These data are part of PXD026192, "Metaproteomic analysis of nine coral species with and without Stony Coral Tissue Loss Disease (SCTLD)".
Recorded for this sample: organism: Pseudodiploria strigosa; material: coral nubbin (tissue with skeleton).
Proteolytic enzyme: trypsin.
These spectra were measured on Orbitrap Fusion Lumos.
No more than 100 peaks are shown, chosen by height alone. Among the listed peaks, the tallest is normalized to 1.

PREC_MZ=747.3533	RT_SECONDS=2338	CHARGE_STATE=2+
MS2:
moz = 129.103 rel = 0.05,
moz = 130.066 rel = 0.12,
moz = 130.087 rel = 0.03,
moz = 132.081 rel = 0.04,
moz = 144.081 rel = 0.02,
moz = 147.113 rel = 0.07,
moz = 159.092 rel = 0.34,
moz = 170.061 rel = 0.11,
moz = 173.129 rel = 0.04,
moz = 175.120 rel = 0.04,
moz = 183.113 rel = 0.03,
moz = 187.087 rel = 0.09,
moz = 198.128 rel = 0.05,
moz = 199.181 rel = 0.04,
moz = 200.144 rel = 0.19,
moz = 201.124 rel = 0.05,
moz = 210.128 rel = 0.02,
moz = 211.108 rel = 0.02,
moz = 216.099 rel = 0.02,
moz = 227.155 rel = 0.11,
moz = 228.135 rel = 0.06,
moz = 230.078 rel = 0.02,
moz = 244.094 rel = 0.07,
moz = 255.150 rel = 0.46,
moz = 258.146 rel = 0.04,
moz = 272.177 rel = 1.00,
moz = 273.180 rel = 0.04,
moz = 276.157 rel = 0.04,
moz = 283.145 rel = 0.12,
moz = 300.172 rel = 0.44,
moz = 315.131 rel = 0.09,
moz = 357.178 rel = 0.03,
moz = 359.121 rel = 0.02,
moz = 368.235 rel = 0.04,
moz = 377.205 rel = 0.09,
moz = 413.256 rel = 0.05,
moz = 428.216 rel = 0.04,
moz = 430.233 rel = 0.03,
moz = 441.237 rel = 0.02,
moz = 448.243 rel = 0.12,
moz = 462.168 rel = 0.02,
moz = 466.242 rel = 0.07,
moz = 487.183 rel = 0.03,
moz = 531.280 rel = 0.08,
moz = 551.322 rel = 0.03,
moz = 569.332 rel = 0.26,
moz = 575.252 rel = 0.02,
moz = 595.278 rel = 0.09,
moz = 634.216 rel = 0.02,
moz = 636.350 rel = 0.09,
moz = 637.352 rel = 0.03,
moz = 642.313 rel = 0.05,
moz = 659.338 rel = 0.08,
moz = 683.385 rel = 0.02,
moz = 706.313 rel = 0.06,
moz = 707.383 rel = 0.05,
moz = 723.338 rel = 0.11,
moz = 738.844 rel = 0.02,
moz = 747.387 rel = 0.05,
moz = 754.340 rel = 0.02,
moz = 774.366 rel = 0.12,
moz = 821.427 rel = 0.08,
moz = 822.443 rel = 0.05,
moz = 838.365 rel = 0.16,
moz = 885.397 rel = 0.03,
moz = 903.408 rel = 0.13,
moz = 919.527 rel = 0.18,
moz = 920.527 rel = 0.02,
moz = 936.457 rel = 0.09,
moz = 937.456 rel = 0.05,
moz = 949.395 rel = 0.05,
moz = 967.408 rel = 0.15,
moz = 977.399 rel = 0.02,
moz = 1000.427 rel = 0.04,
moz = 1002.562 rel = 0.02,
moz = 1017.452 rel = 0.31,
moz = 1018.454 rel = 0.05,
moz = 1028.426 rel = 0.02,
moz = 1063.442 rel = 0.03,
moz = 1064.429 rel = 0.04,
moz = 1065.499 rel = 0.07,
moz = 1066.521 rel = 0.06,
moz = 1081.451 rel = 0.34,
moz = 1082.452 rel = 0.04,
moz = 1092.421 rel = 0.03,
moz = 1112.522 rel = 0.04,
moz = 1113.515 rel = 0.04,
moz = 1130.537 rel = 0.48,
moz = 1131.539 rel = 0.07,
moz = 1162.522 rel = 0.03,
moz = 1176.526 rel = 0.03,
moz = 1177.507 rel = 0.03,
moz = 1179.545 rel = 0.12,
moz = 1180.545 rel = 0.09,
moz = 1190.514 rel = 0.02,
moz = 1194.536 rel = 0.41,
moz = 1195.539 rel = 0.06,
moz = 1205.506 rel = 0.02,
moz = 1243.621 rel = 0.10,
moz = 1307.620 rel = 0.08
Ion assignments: {"129.10": "y1-H2O", "130.09": "y1-NH3", "147.11": "y1", "159.09": "imm(W)", "216.10": "NE-CO internal", "228.14": "LN internal", "244.09": "NE internal", "258.15": "y2-H2O", "272.18": "a2", "273.18": "a2 M+1", "276.16": "y2", "300.17": "b2", "357.18": "LNE internal", "359.12": "NED internal", "377.21": "y3", "413.26": "b3", "430.23": "y4-H2O", "448.24": "y4", "462.17": "DQM[Oxidation]A internal", "487.18": "NEDQ internal", "531.28": "y5-CH4SO", "595.28": "y5", "659.34": "y6-CH4SO", "706.31": "y6-NH3", "723.34": "y6", "738.84": "precursor-NH3^2", "754.34": "b6-NH3", "774.37": "y7-CH4SO", "838.37": "y7", "903.41": "y8-CH4SO", "949.40": "y8-H2O", "967.41": "y8", "1017.45": "y9-CH4SO", "1018.45": "y9-CH4SO M+1", "1063.44": "y9-H2O", "1064.43": "y9-NH3", "1081.45": "y9", "1082.45": "y9 M+1", "1130.54": "y10-CH4SO", "1131.54": "y10-CH4SO M+1", "1176.53": "y10-H2O", "1177.51": "y10-NH3", "1194.54": "y10", "1195.54": "y10 M+1", "1243.62": "y11-CH4SO", "1307.62": "y11"}
Best candidate: WLLNEDQM[Oxidation]ATEK 0.99
PTMs: oxidation on M8
Precursor error: +3.5 ppm
Explained intensity: 62%
Cleavages seen: 11 of 11
Observed mass: 1492.692 Da
Order taken from the database: none